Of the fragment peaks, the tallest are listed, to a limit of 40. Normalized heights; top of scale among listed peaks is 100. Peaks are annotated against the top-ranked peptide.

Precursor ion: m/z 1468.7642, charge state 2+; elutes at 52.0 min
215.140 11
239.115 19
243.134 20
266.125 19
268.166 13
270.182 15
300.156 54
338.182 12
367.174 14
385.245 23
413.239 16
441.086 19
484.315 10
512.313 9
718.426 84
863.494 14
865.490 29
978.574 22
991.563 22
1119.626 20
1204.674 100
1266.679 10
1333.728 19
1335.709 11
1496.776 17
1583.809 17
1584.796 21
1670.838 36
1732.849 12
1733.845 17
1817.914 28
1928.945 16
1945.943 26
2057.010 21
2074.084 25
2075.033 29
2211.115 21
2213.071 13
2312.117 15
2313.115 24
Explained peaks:
ion	m/z
a2	215.140
internal TH	239.115
b2	243.134
internal HQ	266.125
internal PGL	268.166
internal GLV	270.182
b3	300.156
y2	338.182
internal THQ	367.174
a4	385.245
b4	413.239
a5	484.315
b5	512.313
y6	718.426
b8	863.494
y7	865.490
y8	978.574
b9	991.563
b10	1119.626
y10	1204.674
b11	1266.679
y11	1333.728
b12-H2O	1335.709
y12	1496.776
y13	1583.809
y14	1670.838
b15	1732.849
b15 M+1	1733.845
y15	1817.914
y16-NH3	1928.945
y16	1945.943
y17-NH3	2057.010
y18	2211.115
y19	2312.117
y19 M+1	2313.115
Candidate: LEGLVLTHQQFSSYEPELFPGLIYR (confidence 99%)
Modifications: none | Elemental formula: C138H206N32O39 | Calculated mass: 2935.5120 Da | Share of listed intensity explained: 88% | Backbone bonds with an ion: 18 of 24 | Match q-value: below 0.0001 | Precursor neutral mass: 2935.514 Da

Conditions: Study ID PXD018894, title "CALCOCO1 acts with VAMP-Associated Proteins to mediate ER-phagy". Derived from Homo sapiens. Recorded for this sample: strain: Flp-In T-REx HEK293; material: cell lysate; genotype: stable expression of EGFP-CALCOCO1; treatment: bait: EGFP-CALCOCO1; extract: GFP immunoprecipitate. Protease used: trypsin. The fragmentation method was HCD, and the measurements were made on Q Exactive.